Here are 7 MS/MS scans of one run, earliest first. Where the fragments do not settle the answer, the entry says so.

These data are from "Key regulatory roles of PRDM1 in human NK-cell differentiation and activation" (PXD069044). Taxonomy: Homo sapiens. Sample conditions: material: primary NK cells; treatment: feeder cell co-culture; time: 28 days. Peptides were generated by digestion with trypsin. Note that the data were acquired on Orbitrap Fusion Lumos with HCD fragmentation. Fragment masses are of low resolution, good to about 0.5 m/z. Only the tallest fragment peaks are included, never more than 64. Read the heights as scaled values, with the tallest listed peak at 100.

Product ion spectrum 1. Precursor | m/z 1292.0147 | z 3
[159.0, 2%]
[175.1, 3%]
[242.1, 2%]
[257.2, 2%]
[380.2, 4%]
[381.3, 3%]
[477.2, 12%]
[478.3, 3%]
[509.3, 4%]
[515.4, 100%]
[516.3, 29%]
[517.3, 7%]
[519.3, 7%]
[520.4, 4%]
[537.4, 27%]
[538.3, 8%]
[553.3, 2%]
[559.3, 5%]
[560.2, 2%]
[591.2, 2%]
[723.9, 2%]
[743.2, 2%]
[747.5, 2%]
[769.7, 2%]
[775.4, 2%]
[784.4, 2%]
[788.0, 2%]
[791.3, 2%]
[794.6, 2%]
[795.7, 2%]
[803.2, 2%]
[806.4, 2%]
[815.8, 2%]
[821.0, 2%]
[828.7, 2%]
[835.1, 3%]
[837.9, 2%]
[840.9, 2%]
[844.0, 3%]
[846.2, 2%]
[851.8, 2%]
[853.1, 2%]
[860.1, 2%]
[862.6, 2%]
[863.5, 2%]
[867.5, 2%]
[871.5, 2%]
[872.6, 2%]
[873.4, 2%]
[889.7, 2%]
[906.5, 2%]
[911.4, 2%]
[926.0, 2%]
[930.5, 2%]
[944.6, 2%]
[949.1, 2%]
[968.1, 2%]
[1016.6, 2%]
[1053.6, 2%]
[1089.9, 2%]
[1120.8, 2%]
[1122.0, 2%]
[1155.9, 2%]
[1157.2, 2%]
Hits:
1. VSKPSFAAESVGQSAEPPKPSVEPALQQHRDFIALR (55%)
2. GGAAC[Carbamidomethyl]GRLLRC[Carbamidomethyl]EEAPSRPALLYMAALGATLFAALGLR (15%)
3. anything else (30%)
The fragments do not clearly separate these candidates.
Annotation for the leading candidate: y1 at 175.1, a2 at 159.0

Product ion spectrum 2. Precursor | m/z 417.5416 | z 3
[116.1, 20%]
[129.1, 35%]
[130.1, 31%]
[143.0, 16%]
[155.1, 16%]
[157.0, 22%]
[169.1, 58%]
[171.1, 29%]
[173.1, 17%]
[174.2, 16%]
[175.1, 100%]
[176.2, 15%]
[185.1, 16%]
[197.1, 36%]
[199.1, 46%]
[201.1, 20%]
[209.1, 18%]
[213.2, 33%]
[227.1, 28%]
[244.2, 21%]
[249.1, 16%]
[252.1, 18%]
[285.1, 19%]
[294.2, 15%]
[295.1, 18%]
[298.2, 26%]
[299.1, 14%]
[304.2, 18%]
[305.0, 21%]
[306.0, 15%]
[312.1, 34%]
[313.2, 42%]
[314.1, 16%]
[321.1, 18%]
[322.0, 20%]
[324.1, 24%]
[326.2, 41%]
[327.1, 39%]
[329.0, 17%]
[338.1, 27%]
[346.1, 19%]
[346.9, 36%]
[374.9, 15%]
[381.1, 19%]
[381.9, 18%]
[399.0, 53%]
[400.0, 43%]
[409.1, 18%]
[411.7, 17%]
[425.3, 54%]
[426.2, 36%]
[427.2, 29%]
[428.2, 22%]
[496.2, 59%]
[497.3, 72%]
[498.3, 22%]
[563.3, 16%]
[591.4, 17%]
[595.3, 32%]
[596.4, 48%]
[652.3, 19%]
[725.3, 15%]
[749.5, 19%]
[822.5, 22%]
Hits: no confident match

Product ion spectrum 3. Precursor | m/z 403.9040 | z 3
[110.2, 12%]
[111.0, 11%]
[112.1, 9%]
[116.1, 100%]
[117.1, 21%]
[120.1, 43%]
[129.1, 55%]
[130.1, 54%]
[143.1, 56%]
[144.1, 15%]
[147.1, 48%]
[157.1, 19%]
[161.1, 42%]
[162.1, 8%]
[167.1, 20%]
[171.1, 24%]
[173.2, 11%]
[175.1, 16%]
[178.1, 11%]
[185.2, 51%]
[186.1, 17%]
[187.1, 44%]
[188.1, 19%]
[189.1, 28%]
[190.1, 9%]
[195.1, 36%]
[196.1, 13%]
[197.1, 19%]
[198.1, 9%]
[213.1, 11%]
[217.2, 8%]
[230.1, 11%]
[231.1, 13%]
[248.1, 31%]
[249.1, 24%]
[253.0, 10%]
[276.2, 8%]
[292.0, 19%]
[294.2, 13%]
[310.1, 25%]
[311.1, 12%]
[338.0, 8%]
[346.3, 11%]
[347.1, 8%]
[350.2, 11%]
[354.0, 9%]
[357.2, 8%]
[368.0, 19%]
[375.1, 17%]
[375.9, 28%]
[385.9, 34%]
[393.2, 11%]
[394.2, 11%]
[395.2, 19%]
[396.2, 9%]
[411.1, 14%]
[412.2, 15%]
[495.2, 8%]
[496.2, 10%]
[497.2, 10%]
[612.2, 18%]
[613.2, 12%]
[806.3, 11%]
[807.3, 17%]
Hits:
1. DTLKKFSIEK with an M+1 precursor (30%)
2. anything else (70%)
Annotation: y1-H2O at 129.1, y1 at 147.1, imm(F) at 120.1, y3 2+ at 195.1, a2 at 189.1, b5 2+ or y7 3+ at 294.2, b2 at 217.2, y2 at 276.2

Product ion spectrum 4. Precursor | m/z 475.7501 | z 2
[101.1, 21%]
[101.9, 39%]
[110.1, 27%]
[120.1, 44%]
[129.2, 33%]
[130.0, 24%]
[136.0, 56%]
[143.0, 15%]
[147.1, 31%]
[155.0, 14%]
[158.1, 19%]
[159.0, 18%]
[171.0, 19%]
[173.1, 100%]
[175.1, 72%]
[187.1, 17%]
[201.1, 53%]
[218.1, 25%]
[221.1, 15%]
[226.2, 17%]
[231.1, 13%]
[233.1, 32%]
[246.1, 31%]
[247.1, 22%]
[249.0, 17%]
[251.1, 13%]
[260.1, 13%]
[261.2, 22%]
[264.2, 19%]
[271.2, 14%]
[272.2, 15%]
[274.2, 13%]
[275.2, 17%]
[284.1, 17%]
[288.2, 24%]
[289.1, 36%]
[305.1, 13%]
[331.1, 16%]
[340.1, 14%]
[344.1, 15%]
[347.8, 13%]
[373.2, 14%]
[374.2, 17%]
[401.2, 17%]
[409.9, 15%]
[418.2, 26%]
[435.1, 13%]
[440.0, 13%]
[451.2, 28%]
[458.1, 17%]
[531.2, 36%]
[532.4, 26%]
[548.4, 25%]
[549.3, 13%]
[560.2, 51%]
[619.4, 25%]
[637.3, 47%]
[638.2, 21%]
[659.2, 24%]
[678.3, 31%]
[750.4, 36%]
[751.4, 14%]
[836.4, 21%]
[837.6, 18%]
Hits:
1. SSRSNSRR with an M+1 precursor (55%)
2. SLSMVTANK (15%)
3. anything else (30%)
The fragments do not clearly separate these candidates.
Annotation for the leading candidate: b2 or y1 at 175.1, a2 at 147.1, b4 or y3 at 418.2, y5 at 619.4, y1-NH3 or b2-NH3 at 158.1, b4-NH3 or y3-NH3 at 401.2, b3 or y2 at 331.1

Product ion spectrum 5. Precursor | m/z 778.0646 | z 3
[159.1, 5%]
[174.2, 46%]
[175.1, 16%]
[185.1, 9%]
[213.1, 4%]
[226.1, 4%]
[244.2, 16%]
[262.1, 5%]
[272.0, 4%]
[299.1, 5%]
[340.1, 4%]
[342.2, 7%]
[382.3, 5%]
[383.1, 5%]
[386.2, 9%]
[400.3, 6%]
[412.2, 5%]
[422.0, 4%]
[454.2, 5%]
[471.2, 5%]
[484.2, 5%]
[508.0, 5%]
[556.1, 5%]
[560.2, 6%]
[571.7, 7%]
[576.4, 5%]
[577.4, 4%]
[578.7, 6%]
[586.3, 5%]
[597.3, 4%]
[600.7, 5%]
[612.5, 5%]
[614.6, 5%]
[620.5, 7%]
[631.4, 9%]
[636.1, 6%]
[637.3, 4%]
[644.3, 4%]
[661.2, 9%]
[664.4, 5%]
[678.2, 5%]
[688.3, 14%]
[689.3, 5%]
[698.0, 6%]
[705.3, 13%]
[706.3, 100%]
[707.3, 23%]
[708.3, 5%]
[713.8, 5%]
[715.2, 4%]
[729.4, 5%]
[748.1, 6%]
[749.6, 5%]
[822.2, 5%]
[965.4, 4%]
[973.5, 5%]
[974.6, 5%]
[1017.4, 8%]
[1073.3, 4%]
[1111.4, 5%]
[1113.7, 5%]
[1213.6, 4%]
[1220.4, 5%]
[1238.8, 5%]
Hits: no confident match

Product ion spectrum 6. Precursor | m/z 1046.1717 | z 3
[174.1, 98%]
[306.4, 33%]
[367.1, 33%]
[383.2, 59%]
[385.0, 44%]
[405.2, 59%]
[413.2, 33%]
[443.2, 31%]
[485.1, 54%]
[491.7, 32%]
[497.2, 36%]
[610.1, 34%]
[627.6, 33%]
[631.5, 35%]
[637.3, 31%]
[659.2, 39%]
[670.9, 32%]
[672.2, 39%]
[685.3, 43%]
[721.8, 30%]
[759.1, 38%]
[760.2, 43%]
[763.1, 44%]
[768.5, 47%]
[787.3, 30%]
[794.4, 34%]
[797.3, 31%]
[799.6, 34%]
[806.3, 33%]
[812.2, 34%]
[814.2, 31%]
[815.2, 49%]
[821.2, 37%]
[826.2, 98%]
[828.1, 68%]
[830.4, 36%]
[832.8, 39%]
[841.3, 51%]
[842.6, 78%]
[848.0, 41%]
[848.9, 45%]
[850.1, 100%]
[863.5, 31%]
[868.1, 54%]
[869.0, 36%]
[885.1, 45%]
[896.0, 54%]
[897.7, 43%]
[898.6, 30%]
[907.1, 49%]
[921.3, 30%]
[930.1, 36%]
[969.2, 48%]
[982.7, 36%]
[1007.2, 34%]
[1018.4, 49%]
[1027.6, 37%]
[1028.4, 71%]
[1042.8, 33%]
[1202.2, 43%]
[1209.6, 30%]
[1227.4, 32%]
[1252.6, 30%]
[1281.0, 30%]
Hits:
1. RAGAEGGAGGADGQGAGPGAAESGALTASRSPGPGGR with an M+1 precursor (35%)
2. anything else (65%)
Annotation: y19 2+ at 850.1, b13 at 1027.6, b17 2+ at 670.9, y5 at 443.2, y13-NH3 at 1209.6

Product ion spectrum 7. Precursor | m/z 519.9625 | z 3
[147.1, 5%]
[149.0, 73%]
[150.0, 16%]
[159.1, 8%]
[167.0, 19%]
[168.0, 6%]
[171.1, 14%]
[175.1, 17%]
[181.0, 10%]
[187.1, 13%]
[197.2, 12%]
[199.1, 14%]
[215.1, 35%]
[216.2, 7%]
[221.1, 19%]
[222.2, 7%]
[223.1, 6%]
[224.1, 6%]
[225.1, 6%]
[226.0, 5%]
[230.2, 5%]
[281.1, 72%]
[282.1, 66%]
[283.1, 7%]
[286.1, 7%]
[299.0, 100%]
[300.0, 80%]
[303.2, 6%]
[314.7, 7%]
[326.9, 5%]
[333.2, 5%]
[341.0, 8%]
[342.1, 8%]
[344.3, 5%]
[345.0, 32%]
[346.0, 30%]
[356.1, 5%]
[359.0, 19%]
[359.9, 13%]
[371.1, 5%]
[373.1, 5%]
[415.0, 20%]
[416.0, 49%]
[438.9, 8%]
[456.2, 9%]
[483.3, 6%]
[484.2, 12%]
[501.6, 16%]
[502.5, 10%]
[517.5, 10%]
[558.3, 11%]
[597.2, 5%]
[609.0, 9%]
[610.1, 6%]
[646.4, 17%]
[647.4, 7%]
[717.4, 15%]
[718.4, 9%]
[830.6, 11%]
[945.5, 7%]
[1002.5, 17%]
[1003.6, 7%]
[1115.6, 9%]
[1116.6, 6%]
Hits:
1. EIPTLGDLAETLKR with an M+2 precursor (99%)
Calculated mass: 1554.8617 Da
Explained intensity: 27%
Source protein: Pyrin and HIN domain-containing protein 1 (PYHIN1, Q6K0P9)
Annotation: y7 2+ at 416.0, a2 at 215.1, b4 2+ at 221.1, y1 at 175.1, y9 at 1002.5, y5 at 646.4, y9 2+ at 501.6, y6 at 717.4, y10 2+ at 558.3, y7 at 830.6, y10 at 1115.6, b9 2+ at 456.2, y11 2+ at 609.0, y6 M+1 at 718.4, y9 M+1 at 1003.6, y2-NH3 at 286.1, y5 M+1 at 647.4, y8 at 945.5, y2 at 303.2, y10 M+1 at 1116.6